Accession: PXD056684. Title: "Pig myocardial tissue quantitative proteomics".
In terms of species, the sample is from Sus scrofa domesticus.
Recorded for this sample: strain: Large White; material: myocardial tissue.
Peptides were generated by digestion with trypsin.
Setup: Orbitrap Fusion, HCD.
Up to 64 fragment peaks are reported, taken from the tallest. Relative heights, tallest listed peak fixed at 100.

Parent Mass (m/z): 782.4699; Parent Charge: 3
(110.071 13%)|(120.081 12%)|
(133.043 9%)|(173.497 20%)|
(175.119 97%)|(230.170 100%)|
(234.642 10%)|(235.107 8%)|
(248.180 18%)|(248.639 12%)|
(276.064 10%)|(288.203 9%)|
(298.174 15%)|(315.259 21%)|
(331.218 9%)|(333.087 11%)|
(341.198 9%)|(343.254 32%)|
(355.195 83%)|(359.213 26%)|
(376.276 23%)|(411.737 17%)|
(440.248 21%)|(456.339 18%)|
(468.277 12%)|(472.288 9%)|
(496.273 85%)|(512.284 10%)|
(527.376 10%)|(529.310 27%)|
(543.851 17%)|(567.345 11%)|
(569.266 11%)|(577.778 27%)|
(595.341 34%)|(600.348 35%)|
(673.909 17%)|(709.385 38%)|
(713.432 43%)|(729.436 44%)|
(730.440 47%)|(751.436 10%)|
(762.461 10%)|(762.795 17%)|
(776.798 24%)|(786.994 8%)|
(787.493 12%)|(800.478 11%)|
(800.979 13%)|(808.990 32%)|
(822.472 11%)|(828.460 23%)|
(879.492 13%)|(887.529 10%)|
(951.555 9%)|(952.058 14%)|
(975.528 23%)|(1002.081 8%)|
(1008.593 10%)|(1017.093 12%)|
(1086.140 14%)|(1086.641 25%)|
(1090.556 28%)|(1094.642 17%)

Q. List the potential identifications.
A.
1. (tmt)-ILASDK(tmt)PYILAEELRR (prob. 99%)

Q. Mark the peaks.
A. 175.119 is y1, 331.218 is y2, 808.990 is y11++, 1002.081 is y15++, 343.254 is b1, 456.339 is b2, 527.376 is b3, 729.436 is b5, 543.851 is b6++, 673.909 is b8++, 786.994 is b10++, 951.555 is b13++, 1086.140 is b15++, 800.478 is y11-NH3++, 315.259 is a1, 776.798 is prec-NH3+++, 230.170 is tag ion, 787.493 is b10++ isotope, 800.979 is y11-NH3++ isotope, 952.058 is b13++ isotope, 1086.641 is b15++ isotope
Probably co-isolated: (tmt)-EHVNLGC(cam)DVDFDIAGPSIR [z=3] - 288.203 is y2, 472.288 is y4, 496.273 is b2, 529.310 is y5, 595.341 is b3, 600.348 is y6, 709.385 is b4, 713.432 is y7, 822.472 is b5, 828.460 is y8, 879.492 is b6, 975.528 is y9, 1090.556 is y10